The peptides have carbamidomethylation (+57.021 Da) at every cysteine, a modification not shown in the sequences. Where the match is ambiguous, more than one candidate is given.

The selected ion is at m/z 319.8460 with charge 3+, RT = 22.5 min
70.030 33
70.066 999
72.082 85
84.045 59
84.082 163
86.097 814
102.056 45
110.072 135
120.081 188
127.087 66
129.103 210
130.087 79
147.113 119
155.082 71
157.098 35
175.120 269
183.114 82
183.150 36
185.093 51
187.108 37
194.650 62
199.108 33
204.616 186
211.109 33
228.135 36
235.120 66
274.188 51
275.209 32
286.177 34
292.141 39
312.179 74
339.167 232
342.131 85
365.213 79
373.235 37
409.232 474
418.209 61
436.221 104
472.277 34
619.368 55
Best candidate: PGPSPLPHR (almost certain)
Mods: none; Chemical formula: C43H68N14O11; Monoisotopic mass: 956.5192 Da; Error: -3.2 ppm; Matched intensity: 65%; Bonds covered: 6 of 8; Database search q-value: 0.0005; From protein: U1 small nuclear ribonucleoprotein 70 kDa (SNRNP70, P08621); Location: 223-231; Protein's organism: Homo sapiens
Annotation: 175.120 -> y1 | 312.179 -> y2 | 409.232 -> y3 | 619.368 -> y5 | 155.082 -> b2 | 339.167 -> b4 | 436.221 -> b5 | 418.209 -> b5-H2O | 127.087 -> a2 | 157.098 -> PS-CO internal | 185.093 -> PS internal | 235.120 -> PH internal | 70.066 -> imm(P) | 86.097 -> imm(L/I) | 110.072 -> imm(H)

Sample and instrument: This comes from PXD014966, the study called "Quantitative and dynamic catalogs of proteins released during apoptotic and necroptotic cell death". Sampled organism(s): Homo sapiens. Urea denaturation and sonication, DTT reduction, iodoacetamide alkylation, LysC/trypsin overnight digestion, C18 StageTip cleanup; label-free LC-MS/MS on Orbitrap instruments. Sample details: time: 1 h; method: label-free. The protease here was trypsin. Tandem mass spectra were obtained by HCD.